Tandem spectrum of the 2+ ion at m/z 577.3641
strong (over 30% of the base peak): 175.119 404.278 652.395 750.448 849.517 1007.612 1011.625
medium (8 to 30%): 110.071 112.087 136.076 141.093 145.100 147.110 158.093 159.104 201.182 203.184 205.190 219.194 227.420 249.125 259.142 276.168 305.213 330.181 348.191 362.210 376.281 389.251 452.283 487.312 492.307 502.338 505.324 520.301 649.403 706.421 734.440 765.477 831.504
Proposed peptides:
1. (+304.21)-VTFLITR	secure, 99%
Modifications: an iTRAQ 8-plex tag on the N-terminus | Elemental formula: C47[13C]7H92N13[15N]O13 | Calculated mass: 1152.7173 Da | Precursor mass error: -3.2 ppm | Cleavages seen: 6 of 6 | Precursor neutral mass: 1152.714 Da | Residues the ladder does not order: none
Fragment assignments: 112.087 is imm R-NH3, 158.093 is y1-NH3, 175.119 is y1, 249.125 is int. TF, 259.142 is y2-NH3, 276.168 is y2, 305.213 is cleaved tag, 376.281 is a1, 389.251 is y3, 404.278 is b1, 487.312 is b2-H2O, 502.338 is y4, 505.324 is b2, 649.403 is y5, 652.395 is b3, 750.448 is y6, 765.477 is b4

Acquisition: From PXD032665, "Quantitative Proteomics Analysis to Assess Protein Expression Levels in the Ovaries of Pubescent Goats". Taxonomy: Capra hircus. Sample details: strain: Anhui white goat; material: ovary; itraq mix: prepubertal and pubertal ovaries. Digestion enzyme: trypsin. Spectra from Q Exactive HF.